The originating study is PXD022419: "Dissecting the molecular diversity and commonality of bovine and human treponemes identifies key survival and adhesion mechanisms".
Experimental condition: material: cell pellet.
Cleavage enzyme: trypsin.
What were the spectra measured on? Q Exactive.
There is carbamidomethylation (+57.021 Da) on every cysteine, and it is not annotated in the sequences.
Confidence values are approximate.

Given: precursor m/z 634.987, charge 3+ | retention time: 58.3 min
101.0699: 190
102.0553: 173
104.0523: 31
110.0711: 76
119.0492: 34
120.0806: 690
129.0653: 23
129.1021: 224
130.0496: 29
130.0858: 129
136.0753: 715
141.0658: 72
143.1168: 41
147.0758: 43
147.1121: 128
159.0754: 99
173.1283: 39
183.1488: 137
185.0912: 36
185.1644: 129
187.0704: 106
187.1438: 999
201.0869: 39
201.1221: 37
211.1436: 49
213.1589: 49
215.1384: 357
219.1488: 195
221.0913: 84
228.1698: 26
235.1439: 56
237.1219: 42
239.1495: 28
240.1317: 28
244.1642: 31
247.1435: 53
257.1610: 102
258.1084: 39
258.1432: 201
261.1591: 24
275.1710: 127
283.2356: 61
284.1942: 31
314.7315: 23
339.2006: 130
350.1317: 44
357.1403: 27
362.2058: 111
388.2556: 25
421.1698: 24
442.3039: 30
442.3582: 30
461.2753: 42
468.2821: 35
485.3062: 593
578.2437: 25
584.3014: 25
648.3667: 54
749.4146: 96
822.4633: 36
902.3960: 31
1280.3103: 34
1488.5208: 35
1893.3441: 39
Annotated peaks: 147.1121 is y1 +K, 275.1710 is y2 +Q, 388.2556 is y3 +L, 485.3062 is y4 +P, 648.3667 is y5 +Y, 749.4146 is y6 +T, 215.1384 is b2 +TI, 362.2058 is b3 +F, 461.2753 is b4 +V, 129.1021 is y1-H2O, 130.0858 is y1-NH3, 257.1610 is y2-H2O, 258.1432 is y2-NH3, 468.2821 is y4-NH3, 187.1438 is a2, 141.0658 is AS-H2O internal, 159.0754 is AS internal, 183.1488 is PL-CO internal, 187.0704 is GE internal, 201.0869 is EA internal, 211.1436 is PL internal, 219.1488 is FV-CO internal, 221.0913 is YG internal, 247.1435 is FV internal, 258.1084 is GEA internal, 261.1591 is IF internal, 339.2006 is PLQ internal, 350.1317 is YGE internal, 421.1698 is YGEA internal, 101.0699 is immonium Q, 102.0553 is immonium E, 120.0806 is immonium F, 136.0753 is immonium Y
Likeliest peptide: TIFVYGEASGETYPLQK
Conf.: 99%
Mods: none; Chemical formula: C88H131N19O28; Cleavages seen: 9 of 16; Source protein: Asparagine--tRNA ligase (asnS, A0AA87TEW4); Location: 96-112; Precursor neutral mass: 1901.939 Da; Residues the ladder does not order: T1-I2, Y5-E11